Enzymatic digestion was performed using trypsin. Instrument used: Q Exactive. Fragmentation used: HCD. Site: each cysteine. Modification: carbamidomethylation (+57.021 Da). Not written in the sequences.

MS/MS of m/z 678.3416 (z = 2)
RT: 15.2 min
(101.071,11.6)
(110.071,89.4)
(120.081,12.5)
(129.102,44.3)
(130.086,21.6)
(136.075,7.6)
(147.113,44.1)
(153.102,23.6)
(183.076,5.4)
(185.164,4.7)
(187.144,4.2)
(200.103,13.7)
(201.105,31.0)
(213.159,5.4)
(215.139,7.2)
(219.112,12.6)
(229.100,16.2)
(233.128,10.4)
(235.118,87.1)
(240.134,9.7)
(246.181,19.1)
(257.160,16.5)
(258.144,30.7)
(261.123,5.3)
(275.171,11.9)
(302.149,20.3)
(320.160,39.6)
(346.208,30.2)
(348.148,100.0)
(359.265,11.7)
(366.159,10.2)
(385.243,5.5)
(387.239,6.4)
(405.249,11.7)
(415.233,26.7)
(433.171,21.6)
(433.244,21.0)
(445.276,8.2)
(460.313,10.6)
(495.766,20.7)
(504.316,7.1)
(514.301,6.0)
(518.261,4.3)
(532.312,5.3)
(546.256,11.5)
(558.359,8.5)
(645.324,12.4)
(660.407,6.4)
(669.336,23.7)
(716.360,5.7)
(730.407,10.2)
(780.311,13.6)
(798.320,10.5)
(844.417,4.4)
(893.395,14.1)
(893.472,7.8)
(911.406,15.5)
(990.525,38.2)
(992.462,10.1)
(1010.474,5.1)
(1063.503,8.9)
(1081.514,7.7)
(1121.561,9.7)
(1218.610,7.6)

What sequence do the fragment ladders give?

The precursor's neutral mass is 1354.669 Da, given m/z 678.3416 and charge 2+.

y series read C-terminus first; origin at water plus a proton (19.018):
y1 147.113: +128.095 = K
y2 275.171: +128.058 = Q
y3 346.208: +71.037 = A
y4 445.276: +99.068 = V
y5 558.359: +113.083 = L/I
y7 730.407: +172.048 = a gap, perhaps D + G
y8 893.472: +163.065 = Y
y9 990.525: +97.053 = P
y10 1121.561: +131.036 = M
y11 1218.610: +97.049 = P
Difference between MH+ and the last y ion: 137.07 = H

In the b series, reading runs from the N-terminus and begins at a proton (1.007):
b2 235.118: +234.111 = a gap, perhaps A + Y, or F + S, or H + P
b3 366.159: +131.041 = M
b ion 798.320: +432.161 = a stretch of undetermined residues
b ion 911.406: +113.086 = L/I
b ion 1010.474: +99.068 = V
b ion 1081.514: +71.040 = A
Delta (MH+ - H2O - last b): 256.15 = a gap, perhaps K + Q

Putting the steps together: HPMPY[gap 172.048]LVAQK. This is not a full sequence. Mass does not tell L from I, so L stands for either.

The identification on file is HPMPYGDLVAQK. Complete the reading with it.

Gap 172.048 -> GD (172.048)
Whole peptide: calculated 1354.670 Da, measured 1354.669.

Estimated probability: 0.99
Identified fragments:
348.148: b3-H2O
110.071: imm H
235.118: b2
129.102: y1-H2O
147.113: y1
990.525: y9
201.105: int(PM-CO)
258.144: y2-NH3
346.208: y3
669.336: prec-H2O 2+
433.171: int(PYGD)
130.086: y1-NH3
495.766: y9 2+
257.160: y2-H2O
229.100: int(PM)
911.406: b8
893.395: b8-H2O
200.103: int(AQ)
780.311: b7-H2O
645.324: int(PYGDLV)
275.171: y2
101.071: imm Q
546.256: int(PYGDL)
798.320: b7
233.128: int(PY-CO)
730.407: y7
366.159: b3
992.462: b9-H2O
1121.561: y10
1063.503: b10-H2O
558.359: y5
445.276: y4
893.472: y8
1081.514: b10
136.075: imm Y
1218.610: y11
213.159: int(LV)
261.123: int(PY)
1010.474: b9
185.164: int(LV-CO)